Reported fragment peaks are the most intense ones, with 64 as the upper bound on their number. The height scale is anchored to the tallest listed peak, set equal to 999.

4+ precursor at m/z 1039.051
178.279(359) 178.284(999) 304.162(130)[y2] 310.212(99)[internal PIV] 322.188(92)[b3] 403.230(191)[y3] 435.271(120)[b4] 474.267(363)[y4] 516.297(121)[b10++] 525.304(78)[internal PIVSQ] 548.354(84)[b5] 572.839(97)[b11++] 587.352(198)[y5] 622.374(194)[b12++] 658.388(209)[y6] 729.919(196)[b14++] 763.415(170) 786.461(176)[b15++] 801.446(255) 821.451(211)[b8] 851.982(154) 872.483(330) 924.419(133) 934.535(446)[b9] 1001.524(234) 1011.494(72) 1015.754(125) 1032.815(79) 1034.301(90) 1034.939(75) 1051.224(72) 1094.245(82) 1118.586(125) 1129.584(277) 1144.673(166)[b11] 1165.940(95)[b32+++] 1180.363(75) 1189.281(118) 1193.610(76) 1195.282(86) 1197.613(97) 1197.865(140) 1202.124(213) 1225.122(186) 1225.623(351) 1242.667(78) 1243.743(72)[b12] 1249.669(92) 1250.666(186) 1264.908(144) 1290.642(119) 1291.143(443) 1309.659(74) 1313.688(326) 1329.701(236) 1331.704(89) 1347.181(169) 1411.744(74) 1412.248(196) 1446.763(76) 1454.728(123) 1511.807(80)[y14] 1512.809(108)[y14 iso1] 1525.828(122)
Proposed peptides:
#1 IAHIISADLPIVSQIM[Oxidation]PGEHVQFEPVSLQEAEALAVER	good, 85%
Modified residues: oxidation on M16; Elemental formula: C185H298N48O58S; Intensity explained: 32%; Backbone bonds with an ion: 16 of 37; Protein match: 5-oxoprolinase subunit C (pxpC, Q7WY77); Protein positions: 281-318; Organism: Bacillus subtilis; Neutral mass: 4152.175 Da; Order not fixed by the main ion series: I1-H3, S6-D8, S13-Q14, M16-E24, P25-E32, E37-R38

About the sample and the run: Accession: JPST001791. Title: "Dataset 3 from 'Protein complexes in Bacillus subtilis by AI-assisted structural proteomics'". Sample species: Bacillus subtilis subsp. subtilis str. 168. Conditions of this sample: strain: 168; material: cells, soluble proteome; treatment: in-cell crosslinking with DSSO; extract: crosslinked peptides enriched by cation exchange and size exclusion chromatography. The protein sample was treated with trypsin for digestion. Spectra were acquired on Orbitrap Fusion Lumos.